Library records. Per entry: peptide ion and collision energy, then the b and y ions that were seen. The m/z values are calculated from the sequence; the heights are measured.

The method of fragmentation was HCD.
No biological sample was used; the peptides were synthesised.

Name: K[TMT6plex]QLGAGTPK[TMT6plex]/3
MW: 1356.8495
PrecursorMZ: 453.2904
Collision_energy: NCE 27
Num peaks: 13
237.168 230 y2++
300.208 50 b3++
328.718 150 b4++
376.276 140 y1
443.271 80 b7++
473.328 999 y2
486.324 330 b2
574.376 60 y3
599.408 60 b3
631.398 130 y4
702.435 70 y5
727.466 70 b5
759.456 60 y6

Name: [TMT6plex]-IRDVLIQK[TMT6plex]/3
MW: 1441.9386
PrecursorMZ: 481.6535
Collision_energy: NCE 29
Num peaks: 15
250.181 43 b2++
252.671 87 y2++
307.695 739 b3++
309.213 87 y3++
357.229 130 b4++
376.276 348 y1
413.771 348 b5++
470.313 434 b6++
504.334 999 y2
534.342 217 b7++
617.418 391 y3
730.502 87 y4
826.535 130 b5
829.571 217 y5
939.619 43 b6

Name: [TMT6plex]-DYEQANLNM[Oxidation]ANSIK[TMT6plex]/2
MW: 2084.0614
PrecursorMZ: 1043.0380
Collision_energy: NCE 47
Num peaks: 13
345.197 999 b1
376.276 460 y1
489.360 140 y2
508.260 330 b2
576.392 110 y3
637.303 539 b3
690.435 50 y4
761.472 40 y5
765.362 400 b4
836.399 190 b5
950.442 200 b6
1063.526 40 b7
1177.569 20 b8